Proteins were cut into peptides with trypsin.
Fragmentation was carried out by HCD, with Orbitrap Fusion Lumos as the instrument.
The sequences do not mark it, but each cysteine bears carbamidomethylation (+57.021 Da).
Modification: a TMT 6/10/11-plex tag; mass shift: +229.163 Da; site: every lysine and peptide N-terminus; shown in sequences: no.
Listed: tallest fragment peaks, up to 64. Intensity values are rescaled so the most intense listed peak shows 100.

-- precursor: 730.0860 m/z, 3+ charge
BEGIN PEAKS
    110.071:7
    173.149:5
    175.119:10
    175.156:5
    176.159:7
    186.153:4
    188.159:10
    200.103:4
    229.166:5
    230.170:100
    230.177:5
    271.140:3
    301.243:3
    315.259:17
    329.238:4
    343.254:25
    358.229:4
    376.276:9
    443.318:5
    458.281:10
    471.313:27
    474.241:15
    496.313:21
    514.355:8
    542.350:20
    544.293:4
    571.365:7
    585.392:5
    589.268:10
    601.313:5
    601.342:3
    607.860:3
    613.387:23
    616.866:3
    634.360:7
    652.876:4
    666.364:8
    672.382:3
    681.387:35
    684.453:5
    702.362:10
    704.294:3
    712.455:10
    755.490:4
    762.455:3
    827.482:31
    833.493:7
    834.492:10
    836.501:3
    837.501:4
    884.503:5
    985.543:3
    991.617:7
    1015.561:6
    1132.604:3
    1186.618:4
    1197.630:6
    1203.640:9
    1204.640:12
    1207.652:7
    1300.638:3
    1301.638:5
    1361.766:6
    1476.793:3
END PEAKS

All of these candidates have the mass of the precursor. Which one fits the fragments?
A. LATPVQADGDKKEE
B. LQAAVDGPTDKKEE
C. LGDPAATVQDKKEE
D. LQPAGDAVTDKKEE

Answer: B

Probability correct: 99%
Assigned peaks:
230.170	whole tag
681.387	y8²⁺
827.482	b6
471.313	b2
343.254	b1
613.387	b4
496.313	y4²⁺
542.350	b3
315.259	a1
712.455	b5
514.355	a3
634.360	y3
991.617	y4
1197.630	b10
1361.766	y8
585.392	a4
443.318	a2
884.503	b7
652.876	y7²⁺
200.103	internal QA
271.140	internal QAA
1476.793	y9
672.382	y8-H2O²⁺